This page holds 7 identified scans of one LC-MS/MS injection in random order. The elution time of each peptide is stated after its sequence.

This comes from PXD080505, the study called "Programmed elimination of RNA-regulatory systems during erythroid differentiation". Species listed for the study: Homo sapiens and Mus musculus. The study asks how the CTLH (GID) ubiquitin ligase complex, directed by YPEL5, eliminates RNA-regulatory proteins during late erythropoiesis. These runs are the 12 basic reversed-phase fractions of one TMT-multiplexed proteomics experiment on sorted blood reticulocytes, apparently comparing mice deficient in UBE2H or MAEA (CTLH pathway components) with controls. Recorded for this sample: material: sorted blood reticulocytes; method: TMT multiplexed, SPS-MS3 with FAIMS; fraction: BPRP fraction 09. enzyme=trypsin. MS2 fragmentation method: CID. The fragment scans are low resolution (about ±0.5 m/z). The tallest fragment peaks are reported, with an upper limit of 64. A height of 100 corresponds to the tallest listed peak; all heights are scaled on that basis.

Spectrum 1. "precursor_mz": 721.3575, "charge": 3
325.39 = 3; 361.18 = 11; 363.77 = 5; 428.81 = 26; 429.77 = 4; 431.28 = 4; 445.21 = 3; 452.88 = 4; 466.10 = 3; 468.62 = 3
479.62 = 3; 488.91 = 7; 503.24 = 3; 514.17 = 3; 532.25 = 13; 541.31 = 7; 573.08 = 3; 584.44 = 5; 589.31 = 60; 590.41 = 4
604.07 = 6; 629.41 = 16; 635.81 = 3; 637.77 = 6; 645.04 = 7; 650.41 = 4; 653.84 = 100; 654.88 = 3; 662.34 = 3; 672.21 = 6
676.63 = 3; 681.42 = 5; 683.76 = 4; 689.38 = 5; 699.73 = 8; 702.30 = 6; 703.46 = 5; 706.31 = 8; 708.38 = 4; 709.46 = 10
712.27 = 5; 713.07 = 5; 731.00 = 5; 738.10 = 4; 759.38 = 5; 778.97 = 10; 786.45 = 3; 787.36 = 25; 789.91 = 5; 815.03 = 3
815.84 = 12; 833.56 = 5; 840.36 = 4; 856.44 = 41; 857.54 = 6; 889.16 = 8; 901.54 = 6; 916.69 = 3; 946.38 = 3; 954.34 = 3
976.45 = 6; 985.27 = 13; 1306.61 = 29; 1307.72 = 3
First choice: [+229.1629]-MPGNPYSSNEPGIGPLM[+15.9949]R
How sure: high
Ions assigned:
* 653.84 = b10²⁺
* 589.31 = y5
* 856.44 = y8
* 1306.61 = b10
* 428.81 = y8²⁺
* 787.36 = b13²⁺
* 629.41 = b4
* 532.25 = y4
* 361.18 = b1
* 857.54 = y8+i
* 901.54 = y17²⁺
* 976.45 = b7
* 731.00 = b12²⁺
* 759.38 = y7
* 590.41 = y5+i
* 708.38 = b5-H2O
* 1307.72 = b10+i
tR = 50.6 min

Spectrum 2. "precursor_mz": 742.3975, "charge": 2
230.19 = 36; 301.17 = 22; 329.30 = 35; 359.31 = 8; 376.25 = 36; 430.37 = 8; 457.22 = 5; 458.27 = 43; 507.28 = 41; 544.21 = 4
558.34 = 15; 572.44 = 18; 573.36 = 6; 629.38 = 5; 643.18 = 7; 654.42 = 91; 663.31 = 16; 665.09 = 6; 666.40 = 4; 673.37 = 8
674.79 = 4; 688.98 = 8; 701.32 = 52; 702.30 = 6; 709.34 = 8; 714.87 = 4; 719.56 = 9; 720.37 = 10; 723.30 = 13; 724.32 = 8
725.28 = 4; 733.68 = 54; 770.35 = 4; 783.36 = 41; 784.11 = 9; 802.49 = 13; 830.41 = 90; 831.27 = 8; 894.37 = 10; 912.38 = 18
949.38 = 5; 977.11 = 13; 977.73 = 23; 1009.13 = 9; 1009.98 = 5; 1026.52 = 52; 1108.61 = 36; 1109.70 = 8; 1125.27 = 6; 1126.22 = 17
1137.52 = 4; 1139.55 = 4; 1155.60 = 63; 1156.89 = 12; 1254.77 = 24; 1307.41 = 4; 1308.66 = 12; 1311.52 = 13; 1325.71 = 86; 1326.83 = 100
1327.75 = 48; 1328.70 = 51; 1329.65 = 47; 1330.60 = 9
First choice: [+229.1629]-VENEEFMK[+229.1629]
How sure: high
Ions assigned:
* 654.42 = y3
* 830.41 = b5
* 1155.60 = y7
* 733.68 = parent-H2O²⁺
* 1026.52 = y6
* 701.32 = b4
* 458.27 = b2
* 507.28 = y2
* 783.36 = y4
* 376.25 = y1
* 1108.61 = b7
* 329.30 = b1
* 301.17 = a1
* 912.38 = y5
* 572.44 = b3
* 894.37 = y5-H2O
* 430.37 = a2
* 831.27 = b5+i
* 673.37 = a4
* 359.31 = y1-NH3
* 1109.70 = b7+i
* 573.36 = b3+i
* 702.30 = b4+i
* 457.22 = y5²⁺
* 1137.52 = y7-H2O
* 544.21 = a3
tR = 27.8 min

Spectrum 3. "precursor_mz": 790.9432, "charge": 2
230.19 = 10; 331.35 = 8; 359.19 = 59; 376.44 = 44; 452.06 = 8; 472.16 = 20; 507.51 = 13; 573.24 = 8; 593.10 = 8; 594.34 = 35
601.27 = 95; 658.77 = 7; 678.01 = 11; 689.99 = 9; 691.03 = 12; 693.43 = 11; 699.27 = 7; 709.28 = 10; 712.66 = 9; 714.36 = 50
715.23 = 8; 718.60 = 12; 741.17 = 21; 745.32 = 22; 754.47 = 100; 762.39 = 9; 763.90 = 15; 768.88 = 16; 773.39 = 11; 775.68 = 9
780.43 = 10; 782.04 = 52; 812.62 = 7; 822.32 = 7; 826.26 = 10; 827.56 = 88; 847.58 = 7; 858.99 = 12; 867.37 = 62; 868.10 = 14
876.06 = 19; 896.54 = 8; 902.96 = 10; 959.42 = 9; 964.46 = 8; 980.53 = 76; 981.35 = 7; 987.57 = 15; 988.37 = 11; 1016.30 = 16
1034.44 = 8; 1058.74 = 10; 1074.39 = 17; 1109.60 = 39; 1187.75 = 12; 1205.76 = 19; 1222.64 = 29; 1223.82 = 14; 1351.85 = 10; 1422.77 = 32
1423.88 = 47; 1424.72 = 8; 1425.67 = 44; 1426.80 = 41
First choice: [+229.1629]-ELELLC[+57.0215]SMK[+229.1629]
How sure: high
Ions assigned:
* 754.47 = y4
* 601.27 = b3
* 827.56 = b5
* 980.53 = y6
* 867.37 = y5
* 359.19 = b1
* 782.04 = parent-H2O²⁺
* 714.36 = b4
* 376.44 = y1
* 1109.60 = y7
* 594.34 = y3
* 1222.64 = y8
* 472.16 = b2
* 1205.76 = b8 or y8-NH3
* 1074.39 = b7
* 987.57 = b6
* 1223.82 = y8+i
* 507.51 = y2
* 988.37 = b6+i
* 715.23 = b4+i
* 331.35 = a1
* 573.24 = a3
* 981.35 = y6+i
tR = 74.3 min

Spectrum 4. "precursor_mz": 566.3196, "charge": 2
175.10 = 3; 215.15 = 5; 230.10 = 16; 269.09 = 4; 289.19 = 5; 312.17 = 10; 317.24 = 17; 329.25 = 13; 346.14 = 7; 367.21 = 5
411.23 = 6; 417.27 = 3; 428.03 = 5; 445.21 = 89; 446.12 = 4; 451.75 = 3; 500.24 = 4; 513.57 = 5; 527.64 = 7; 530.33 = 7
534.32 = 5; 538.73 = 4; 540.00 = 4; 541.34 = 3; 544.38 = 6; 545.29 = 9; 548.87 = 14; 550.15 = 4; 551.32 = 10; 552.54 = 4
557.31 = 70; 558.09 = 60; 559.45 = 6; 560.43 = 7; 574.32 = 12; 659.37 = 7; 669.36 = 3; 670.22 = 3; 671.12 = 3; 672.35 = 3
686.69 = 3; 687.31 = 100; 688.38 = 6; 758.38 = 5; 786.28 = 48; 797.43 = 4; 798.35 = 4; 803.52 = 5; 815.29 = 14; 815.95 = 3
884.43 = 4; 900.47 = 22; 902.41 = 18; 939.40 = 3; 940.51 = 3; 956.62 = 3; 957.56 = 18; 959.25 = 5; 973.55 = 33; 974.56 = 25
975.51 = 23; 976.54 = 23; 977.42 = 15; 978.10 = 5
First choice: [+229.1629]-SQLEVNGR
How sure: high
Ions assigned:
* 687.31 = y6
* 445.21 = y4 or b2
* 557.31 = parent-H2O²⁺
* 786.28 = b5
* 900.47 = b6
* 957.56 = b7
* 317.24 = b1
* 815.29 = y7
* 329.25 = y3-NH3
* 574.32 = y5
* 530.33 = a3
* 346.14 = y3
* 659.37 = a4
* 688.38 = y6+i
* 289.19 = a1
* 215.15 = y2-NH3
* 797.43 = y7-H2O
* 417.27 = a2
* 940.51 = b7-NH3
* 541.34 = b3-NH3
* 175.10 = y1
* 939.40 = b7-H2O
tR = 9.5 min

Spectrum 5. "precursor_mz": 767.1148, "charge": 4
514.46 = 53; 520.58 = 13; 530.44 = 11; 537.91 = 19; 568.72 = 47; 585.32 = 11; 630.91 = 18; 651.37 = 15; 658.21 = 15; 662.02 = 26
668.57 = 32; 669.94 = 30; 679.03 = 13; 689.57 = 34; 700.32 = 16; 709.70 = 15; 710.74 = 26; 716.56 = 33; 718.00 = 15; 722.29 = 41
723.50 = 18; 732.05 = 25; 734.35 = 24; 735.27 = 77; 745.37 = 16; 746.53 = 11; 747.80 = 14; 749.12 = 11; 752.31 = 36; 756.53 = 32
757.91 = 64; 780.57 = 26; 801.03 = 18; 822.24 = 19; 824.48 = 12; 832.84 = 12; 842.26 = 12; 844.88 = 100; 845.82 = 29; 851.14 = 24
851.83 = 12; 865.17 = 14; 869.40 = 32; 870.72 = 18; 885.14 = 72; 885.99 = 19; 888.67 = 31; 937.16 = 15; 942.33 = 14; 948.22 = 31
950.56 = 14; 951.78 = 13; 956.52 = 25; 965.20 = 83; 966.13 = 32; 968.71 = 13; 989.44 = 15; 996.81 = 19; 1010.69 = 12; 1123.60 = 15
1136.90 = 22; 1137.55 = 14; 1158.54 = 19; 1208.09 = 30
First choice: [+229.1629]-SC[+57.0215]SMELHGEGNQEPGSPAVFAHPLER
How sure: high
Ions assigned:
* 844.88 = b13²⁺
* 965.20 = b16²⁺
* 514.46 = y4
* 568.72 = y10²⁺
* 722.29 = y6
* 689.57 = y13²⁺
* 716.56 = b11²⁺
* 869.40 = y7
* 1208.09 = b21²⁺
* 780.57 = b12²⁺
* 956.52 = b16-H2O²⁺
* 537.91 = b7²⁺
* 996.81 = y19²⁺
* 630.91 = b9²⁺
* 651.37 = y5
* 824.48 = b5
tR = 42.2 min

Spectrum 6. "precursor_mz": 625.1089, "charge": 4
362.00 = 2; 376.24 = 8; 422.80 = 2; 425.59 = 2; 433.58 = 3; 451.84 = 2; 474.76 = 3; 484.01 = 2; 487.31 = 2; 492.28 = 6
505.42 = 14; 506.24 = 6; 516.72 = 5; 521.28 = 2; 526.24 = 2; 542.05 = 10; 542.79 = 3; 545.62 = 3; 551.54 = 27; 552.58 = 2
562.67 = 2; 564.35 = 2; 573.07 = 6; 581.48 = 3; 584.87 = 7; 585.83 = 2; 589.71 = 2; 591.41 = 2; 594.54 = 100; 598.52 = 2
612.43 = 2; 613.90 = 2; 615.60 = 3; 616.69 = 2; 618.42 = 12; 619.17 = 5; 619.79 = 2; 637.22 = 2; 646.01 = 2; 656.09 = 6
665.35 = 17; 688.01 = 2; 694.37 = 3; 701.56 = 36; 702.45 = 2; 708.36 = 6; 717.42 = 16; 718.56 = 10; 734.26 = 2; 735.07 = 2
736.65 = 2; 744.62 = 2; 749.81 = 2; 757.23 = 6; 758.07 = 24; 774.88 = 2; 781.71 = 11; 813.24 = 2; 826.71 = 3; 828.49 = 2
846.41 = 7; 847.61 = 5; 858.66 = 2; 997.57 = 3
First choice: [+229.1629]-DK[+229.1629]AEEIEQLHEVIEK[+229.1629]
How sure: high
Ions assigned:
* 594.54 = b11³⁺
* 701.56 = b8²⁺
* 551.54 = b10³⁺
* 758.07 = b9²⁺
* 665.35 = b13³⁺
* 717.42 = y4
* 505.42 = y2
* 618.42 = y3
* 718.56 = y4+i
* 376.24 = y1
* 846.41 = y5
* 492.28 = y6²⁺
* 506.24 = y2+i
* 828.49 = y5-H2O
tR = 59.3 min

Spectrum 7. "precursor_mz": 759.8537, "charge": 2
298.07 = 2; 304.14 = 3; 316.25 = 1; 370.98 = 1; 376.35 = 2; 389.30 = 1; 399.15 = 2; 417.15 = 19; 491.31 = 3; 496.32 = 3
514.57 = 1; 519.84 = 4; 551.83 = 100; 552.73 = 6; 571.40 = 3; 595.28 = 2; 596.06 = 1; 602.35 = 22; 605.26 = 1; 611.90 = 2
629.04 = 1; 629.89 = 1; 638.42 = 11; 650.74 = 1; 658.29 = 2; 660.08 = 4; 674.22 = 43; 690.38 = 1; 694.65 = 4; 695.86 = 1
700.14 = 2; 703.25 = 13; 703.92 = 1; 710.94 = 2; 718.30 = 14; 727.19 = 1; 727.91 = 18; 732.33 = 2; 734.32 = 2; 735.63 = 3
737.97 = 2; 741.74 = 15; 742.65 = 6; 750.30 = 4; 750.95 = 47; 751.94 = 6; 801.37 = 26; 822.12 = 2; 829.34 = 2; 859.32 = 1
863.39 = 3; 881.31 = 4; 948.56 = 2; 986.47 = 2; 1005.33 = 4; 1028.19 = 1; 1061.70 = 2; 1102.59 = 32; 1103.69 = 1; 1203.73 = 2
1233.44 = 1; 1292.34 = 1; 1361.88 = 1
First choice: [+42.0106]-ASDTPGFYM[+15.9949]DK[+229.1629]
How sure: high
Ions assigned:
* 551.83 = y7²⁺
* 750.95 = parent-H2O²⁺
* 1102.59 = y7
* 801.37 = y4
* 602.35 = y8²⁺
* 417.15 = b4
* 718.30 = b7
* 703.25 = y10²⁺
* 638.42 = y3
* 1005.33 = y6
* 881.31 = b8
* 660.08 = y9²⁺
* 571.40 = b6
* 496.32 = b5-H2O
* 863.39 = b8-H2O
* 491.31 = y2
* 376.35 = y1
* 948.56 = y5
* 1103.69 = y7+i
tR = 26.7 min